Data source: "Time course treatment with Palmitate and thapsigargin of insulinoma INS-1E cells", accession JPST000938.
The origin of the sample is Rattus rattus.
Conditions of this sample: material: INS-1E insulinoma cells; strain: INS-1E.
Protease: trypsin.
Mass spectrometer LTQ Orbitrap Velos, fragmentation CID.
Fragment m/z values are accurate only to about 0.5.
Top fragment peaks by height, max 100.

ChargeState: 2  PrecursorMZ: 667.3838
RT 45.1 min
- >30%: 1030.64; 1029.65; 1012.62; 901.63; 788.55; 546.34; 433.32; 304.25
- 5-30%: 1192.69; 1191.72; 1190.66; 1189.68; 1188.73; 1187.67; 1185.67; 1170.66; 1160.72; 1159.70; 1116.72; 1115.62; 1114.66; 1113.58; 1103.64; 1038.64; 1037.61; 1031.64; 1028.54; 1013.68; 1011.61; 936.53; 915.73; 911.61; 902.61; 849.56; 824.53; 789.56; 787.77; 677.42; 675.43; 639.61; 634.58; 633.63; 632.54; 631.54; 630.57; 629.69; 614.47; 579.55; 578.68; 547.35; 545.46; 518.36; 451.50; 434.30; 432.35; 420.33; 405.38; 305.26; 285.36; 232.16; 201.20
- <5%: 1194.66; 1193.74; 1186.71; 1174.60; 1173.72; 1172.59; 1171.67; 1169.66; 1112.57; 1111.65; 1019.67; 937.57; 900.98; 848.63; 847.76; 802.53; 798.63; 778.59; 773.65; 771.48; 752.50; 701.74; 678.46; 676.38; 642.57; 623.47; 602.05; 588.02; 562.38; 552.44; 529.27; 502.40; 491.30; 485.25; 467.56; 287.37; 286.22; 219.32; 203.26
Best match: (+304.21)-QILELEER
ID confidence: about even, 60%
Not ruled out: (+304.21)-QLLEELER - less likely, 35%
Different peptides fit this precursor.
Assignments, taking the likeliest candidate:
m/z 304.25: y2
m/z 546.34: y4
m/z 675.43: y5
m/z 1030.64: b6
m/z 1159.70: b7
m/z 1012.62: b6-H2O
m/z 405.38: a1
m/z 518.36: a2
m/z 631.54: a3
m/z 433.32: b1 or y3
m/z 788.55: y6 or b4
m/z 901.63: y7 or b5
m/z 547.35: y4 isotope
m/z 676.38: y5 isotope
m/z 1031.64: b6 isotope
m/z 1160.72: b7 isotope